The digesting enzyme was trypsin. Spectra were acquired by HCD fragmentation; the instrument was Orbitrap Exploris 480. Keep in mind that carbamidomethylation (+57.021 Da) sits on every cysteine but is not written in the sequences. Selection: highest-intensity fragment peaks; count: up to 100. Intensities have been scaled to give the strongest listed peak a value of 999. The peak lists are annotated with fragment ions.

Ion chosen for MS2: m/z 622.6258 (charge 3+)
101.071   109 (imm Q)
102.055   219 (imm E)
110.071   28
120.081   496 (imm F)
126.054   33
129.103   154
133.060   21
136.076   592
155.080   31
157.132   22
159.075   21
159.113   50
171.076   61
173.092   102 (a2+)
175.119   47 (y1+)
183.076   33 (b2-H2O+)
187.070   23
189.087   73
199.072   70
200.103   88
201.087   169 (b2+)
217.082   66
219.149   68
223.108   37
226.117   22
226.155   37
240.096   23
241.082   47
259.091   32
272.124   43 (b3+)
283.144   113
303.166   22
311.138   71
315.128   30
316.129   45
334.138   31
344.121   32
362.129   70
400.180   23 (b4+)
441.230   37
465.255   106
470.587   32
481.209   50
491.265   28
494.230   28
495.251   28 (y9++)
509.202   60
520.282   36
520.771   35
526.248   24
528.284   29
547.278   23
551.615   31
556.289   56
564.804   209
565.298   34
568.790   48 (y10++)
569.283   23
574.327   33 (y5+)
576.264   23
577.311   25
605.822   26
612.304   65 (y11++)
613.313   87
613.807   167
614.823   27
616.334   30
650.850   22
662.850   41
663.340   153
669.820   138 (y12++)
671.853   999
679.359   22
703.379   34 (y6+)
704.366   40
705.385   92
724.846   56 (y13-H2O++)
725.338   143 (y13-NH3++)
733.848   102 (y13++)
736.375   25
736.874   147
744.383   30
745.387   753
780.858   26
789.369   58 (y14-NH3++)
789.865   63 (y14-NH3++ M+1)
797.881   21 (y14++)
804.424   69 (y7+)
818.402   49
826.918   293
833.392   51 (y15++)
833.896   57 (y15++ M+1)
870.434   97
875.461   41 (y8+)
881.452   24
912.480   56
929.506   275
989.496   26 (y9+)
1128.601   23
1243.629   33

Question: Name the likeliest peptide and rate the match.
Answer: {"AEAQQN[Deamidated]SFNATEAAKER": "98%"}

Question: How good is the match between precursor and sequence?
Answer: Compared with the calculated m/z (622.6257), the error amounts to +0.2 ppm.

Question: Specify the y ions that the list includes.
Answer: y1, y5, y6, y7, y8, y9, y10, y11, y12, y13, y14 and y15.

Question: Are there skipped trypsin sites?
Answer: 1, after K15.